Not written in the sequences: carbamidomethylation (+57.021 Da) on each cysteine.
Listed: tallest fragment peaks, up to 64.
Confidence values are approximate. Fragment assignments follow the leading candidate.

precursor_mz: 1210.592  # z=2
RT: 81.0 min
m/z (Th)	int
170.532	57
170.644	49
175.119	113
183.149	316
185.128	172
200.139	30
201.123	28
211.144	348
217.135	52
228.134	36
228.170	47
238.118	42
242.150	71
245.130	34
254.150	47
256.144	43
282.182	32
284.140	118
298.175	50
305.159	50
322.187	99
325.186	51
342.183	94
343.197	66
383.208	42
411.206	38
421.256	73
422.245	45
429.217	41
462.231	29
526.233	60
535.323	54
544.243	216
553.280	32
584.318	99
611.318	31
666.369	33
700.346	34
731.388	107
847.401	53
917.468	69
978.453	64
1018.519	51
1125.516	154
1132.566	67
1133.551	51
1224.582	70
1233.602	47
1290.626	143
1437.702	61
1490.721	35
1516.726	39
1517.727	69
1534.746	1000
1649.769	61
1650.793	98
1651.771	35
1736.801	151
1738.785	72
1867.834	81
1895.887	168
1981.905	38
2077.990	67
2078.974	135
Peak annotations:
y1	175.119
y2	322.187
y3	421.256
y4	584.318
y5	731.388
y6	917.468
y7	1018.519
y8	1132.566
y9	1233.602
y10	1290.626
y11	1437.702
y12	1534.746
y13	1649.769
y14	1736.801
y15	1867.834
y17	2077.990
b2	185.128
b3	242.150
b4	343.197
y2-17	305.159
y12-18	1516.726
y12-17	1517.727
b4-18	325.186
b5-18	422.245
b6-18	535.323
b7-18	666.369
b18-18	1981.905
PL-28 internal	183.149
PL internal	211.144
LM-28 internal	217.135
LM internal	245.130
PLM internal	342.183
PLMS internal	429.217
PLMSD internal	544.243
Best hit: ALGTPLMSDPFGTNTWFYVFR
Confidence: very strong, 99%
Elemental formula: C115H162N26O30S
Backbone bonds with an ion: 18 of 20
Protein match: Outer membrane protein assembly factor BamE (bamE, P0A937)
Residues: 58-78
Protein's organism: Escherichia coli
Precursor neutral mass: 2419.169 Da
Specificity: one end was not made by the enzyme
Residues whose order the peaks leave open: A1-L2, P5-L6

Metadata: The sample is from Escherichia coli. Protease used: trypsin. Instrument: Q Exactive; fragmentation: HCD.